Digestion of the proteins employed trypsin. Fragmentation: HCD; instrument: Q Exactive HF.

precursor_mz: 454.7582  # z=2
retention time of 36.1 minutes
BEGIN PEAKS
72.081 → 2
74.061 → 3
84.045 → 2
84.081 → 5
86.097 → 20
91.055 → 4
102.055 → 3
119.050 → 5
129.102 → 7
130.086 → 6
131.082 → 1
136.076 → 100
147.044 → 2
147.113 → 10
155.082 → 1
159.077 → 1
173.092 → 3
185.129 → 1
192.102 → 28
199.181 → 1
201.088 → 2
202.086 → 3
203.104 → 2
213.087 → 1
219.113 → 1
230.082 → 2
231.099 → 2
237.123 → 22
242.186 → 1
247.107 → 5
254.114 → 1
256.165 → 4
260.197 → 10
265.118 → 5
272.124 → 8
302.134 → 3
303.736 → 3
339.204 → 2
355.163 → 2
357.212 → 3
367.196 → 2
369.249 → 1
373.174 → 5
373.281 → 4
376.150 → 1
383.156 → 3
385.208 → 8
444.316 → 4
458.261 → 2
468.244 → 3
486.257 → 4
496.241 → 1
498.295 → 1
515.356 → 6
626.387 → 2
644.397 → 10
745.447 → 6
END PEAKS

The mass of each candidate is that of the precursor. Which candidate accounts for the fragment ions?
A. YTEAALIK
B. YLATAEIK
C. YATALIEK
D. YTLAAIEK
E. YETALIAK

A. Matched b and y ions: 8 for A, 3 for B, 2 for C, 4 for D and 4 for E.

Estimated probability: 99%
Labelled peaks: 74.06: immonium T, 84.05: immonium E-H2O, 84.08: immonium K-NH3, 86.10: immonium L/I, 102.06: immonium E, 129.10: y_1-H2O, 130.09: y_1-NH3, 136.08: immonium Y, 147.11: y_1, 173.09: internal-EA-CO, 185.13: internal-AL, 201.09: internal-EA, 203.10: internal-TE-CO, 213.09: internal-TE-H2O, 231.10: internal-TE, 237.12: a_2, 242.19: y_2-H2O, 247.11: b_2-H2O, 254.11: internal-EAA-H2O, 256.17: internal-AAL, 260.20: y_2, 265.12: b_2, 272.12: internal-EAA, 302.13: internal-TEA, 369.25: internal-AALI, 373.17: internal-TEAA, 373.28: y_3, 376.15: b_3-H2O, 385.21: internal-EAAL, 444.32: y_4, 515.36: y_5, 626.39: y_6-H2O, 644.40: y_6, 745.45: y_7